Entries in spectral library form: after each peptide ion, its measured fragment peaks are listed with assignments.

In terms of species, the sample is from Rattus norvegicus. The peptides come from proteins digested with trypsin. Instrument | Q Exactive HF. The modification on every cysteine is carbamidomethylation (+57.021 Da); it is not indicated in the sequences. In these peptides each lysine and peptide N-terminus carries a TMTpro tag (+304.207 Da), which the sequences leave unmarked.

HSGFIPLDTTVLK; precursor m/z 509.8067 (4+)
110.071 5 H immonium
120.081 24 F immonium
136.076 15
139.087 2
157.097 2
157.133 2
167.081 5
173.128 4 int. TV-CO
175.119 2
183.149 19 int. IP-CO
185.092 4
185.165 2
199.071 2
199.108 2
201.123 2 int. TV
207.643 3
211.144 10 int. IP
221.640 3 b1 2+
227.103 2
230.170 5
232.177 2
233.180 3
254.186 2
277.155 2
282.109 6
305.214 10 whole tag
312.154 2
323.225 2
326.171 26 int. PLD
341.145 3
341.186 2
348.256 2
388.288 4
409.208 10
414.278 3 a1
418.299 3
420.242 2
427.218 2 int. PLDT
434.257 7
442.273 11 b1
451.320 55 y1
466.229 2
478.300 3
482.315 3
492.246 4
501.336 9
517.367 2
529.305 3 b2
564.404 49 y2
565.368 2
568.316 9 b3-H2O
581.325 3
586.327 32 b3
603.354 2
614.420 9
620.356 2
663.473 6 y3
687.389 3
700.443 2
705.400 55 a4
715.387 3 b4-H2O
715.467 2
733.395 100 b4
743.463 18
804.490 3
808.502 2
818.484 43 a5
828.469 2 b5-H2O
846.479 91 b5
936.630 2
937.557 2
943.532 7 b6
964.625 11
982.601 3
1006.586 6
1009.596 8
1057.608 5
1087.723 7
1095.683 4
1115.718 7
1166.722 13
1189.719 4
1254.679 2 b9-H2O
1275.767 3
1279.805 2
1285.822 2
1295.807 9
1303.762 10
1313.818 2
1369.772 2
1373.781 2
1388.866 3
1414.880 2
1433.895 2
1519.922 2
1529.909 6
1547.923 3
1564.947 3
1657.970 2
1675.978 2
Estimated probability: 0.99